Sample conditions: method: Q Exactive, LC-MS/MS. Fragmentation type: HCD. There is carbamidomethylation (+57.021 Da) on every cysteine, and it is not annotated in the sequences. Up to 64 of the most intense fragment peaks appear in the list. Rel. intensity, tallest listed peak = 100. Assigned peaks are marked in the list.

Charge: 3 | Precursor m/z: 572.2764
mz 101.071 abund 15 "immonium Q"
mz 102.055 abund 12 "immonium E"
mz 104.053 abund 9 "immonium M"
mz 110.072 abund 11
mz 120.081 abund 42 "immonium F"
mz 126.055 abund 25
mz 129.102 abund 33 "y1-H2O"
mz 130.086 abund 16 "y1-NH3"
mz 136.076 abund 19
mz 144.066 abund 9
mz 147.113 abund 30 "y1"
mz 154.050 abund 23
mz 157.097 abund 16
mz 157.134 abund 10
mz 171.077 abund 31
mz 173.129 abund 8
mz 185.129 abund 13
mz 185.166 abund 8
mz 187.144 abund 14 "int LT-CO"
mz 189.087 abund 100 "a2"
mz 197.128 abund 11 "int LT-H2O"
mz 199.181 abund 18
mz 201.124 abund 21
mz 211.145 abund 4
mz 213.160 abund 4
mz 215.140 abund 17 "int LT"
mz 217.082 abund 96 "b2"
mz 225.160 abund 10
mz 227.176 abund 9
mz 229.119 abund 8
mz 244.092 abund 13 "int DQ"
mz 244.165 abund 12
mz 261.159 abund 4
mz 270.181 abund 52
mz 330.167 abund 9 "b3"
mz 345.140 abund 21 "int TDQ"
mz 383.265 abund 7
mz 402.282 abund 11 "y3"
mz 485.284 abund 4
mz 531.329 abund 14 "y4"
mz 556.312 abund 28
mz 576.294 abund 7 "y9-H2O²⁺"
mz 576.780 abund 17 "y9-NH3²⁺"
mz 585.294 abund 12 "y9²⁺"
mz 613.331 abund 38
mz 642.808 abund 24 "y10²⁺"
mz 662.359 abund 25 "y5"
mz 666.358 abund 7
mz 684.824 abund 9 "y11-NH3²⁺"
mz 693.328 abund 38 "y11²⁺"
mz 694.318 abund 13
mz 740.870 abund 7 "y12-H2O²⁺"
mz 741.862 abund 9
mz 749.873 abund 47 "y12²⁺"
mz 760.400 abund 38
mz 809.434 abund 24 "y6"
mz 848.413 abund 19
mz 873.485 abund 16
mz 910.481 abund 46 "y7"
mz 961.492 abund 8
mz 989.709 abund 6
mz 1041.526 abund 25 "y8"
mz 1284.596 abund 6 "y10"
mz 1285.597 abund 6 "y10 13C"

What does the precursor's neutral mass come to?
From (m/z − 1.00728) × 3 we get 1713.807 Da.

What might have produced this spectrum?
SELTDQMTFMERVK
Conf.: 99%